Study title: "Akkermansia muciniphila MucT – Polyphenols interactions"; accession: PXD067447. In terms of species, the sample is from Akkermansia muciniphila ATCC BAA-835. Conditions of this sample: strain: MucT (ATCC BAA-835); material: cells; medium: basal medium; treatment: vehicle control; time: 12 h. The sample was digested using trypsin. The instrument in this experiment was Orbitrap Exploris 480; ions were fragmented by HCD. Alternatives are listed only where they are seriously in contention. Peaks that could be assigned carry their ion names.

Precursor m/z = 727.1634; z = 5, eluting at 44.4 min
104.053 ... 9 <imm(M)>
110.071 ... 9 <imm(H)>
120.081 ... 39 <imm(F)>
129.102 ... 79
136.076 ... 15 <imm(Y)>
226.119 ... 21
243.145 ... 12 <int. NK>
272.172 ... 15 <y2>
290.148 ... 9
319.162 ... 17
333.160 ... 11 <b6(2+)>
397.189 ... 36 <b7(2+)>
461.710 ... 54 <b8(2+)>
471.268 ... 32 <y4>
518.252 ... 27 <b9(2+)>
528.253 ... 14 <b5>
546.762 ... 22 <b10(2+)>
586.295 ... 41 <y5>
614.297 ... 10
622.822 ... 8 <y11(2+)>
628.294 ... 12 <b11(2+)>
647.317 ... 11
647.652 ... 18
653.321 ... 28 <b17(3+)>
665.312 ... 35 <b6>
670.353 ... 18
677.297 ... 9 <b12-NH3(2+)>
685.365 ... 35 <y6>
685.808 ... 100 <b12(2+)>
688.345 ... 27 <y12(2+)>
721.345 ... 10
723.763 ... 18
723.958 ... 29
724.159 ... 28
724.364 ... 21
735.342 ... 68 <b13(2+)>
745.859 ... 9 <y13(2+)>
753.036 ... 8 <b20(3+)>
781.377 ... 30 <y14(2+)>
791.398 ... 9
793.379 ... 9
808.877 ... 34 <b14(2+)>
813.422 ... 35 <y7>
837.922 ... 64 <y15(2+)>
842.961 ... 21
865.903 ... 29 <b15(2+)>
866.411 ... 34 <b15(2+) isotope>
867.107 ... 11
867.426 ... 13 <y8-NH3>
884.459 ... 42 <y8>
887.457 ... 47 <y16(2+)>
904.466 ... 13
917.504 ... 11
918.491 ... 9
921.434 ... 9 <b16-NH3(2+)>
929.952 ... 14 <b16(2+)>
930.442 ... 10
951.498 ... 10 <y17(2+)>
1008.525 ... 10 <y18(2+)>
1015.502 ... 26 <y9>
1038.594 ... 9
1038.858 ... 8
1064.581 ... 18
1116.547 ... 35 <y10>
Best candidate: GRENAHQELGYDVFNKVIADMKTMAQVDQAPR (confident, 99%)
Modifications: none
Error: +3.7 ppm
Bonds covered: 25 of 31
From protein: Translation initiation factor IF-3 (infC, B2UMJ5)
Protein positions: 138-169
Taxon: Akkermansia muciniphila
Stretches of unproven order: G1-A5, Q29-A30, P31-R32